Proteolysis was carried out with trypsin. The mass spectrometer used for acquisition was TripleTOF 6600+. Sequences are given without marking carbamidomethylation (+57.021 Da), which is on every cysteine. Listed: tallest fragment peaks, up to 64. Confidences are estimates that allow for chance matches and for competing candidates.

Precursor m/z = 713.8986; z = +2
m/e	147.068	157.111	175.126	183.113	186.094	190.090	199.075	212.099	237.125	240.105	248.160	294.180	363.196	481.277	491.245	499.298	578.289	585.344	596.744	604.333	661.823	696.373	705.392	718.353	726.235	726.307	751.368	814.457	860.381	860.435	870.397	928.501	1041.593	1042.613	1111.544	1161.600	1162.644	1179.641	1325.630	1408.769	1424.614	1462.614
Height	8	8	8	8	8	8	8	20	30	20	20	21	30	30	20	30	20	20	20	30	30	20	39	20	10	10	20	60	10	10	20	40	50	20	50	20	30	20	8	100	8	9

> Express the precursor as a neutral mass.
Taking the proton mass 1.00728 off the m/z and then multiplying by 2 gives 1425.783 Da.

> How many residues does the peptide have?
The peptide has 12 residues.

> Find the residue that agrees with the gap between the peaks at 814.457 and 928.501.
Observed difference: 114.044. Matching residue: asparagine (N). Residue mass: 114.043.

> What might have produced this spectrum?
EQKLNPIIQDTK - 0.99

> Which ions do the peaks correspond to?
248.160 y(2) | 481.277 b(4)-H2O | 491.245 y(4) | 585.344 y(10)²⁺ | 604.333 y(5) | 705.392 precursor-NH3²⁺ | 814.457 y(7) | 928.501 y(8) | 1041.593 y(9) | 1179.641 b(10)

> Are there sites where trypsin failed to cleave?
The missed-cleavage count is 1, with no cut after K3.